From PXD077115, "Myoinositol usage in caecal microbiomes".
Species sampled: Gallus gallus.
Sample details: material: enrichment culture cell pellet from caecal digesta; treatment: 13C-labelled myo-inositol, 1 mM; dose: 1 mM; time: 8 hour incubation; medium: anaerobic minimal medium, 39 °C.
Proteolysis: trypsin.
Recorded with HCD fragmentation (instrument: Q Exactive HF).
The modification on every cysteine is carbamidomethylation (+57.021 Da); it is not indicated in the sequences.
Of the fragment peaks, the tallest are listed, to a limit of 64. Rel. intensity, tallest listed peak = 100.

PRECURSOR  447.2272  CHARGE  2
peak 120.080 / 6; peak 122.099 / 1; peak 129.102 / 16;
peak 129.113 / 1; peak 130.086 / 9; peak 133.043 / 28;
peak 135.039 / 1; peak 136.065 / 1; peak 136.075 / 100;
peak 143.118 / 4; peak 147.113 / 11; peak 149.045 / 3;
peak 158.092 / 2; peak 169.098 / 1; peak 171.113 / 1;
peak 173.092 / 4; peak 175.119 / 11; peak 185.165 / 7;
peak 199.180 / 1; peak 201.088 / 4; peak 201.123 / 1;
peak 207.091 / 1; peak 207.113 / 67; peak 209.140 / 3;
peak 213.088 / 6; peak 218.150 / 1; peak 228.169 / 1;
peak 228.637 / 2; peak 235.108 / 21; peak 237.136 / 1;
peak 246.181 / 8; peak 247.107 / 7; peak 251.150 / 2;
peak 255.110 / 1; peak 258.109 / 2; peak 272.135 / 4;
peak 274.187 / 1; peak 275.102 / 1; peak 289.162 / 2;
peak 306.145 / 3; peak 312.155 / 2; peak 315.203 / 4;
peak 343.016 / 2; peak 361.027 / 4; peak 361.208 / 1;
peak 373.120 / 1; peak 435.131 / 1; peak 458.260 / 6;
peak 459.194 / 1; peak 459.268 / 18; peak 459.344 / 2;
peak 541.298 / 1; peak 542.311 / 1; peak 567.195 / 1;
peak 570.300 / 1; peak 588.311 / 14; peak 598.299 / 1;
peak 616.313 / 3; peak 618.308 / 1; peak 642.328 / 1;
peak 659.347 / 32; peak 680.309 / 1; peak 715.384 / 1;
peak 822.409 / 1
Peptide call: AYAEGINR, high
Mods: none
Chemical formula: C38H60N12O13
Error: -0.5 ppm
Matched intensity: 64%
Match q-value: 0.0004
Source protein: Citrate synthase (CS, A0A8V1A0Y3)
Location: 188-195
Observed mass: 892.440 Da
Order not fixed by the main ion series: G5-I6
Interpreted peaks:
129.11 R immonium
136.08 Y immonium
143.12 internal GI-CO
158.09 y(1)-NH3
171.11 internal GI
173.09 internal AE-CO
175.12 y(1)
201.09 internal AE
207.11 a(2)
235.11 b(2)
258.11 internal AEG
272.14 y(2)-NH3
289.16 y(2)
306.15 b(3)
459.27 y(4)
570.30 y(5)-H2O
588.31 y(5)
659.35 y(6)
822.41 y(7)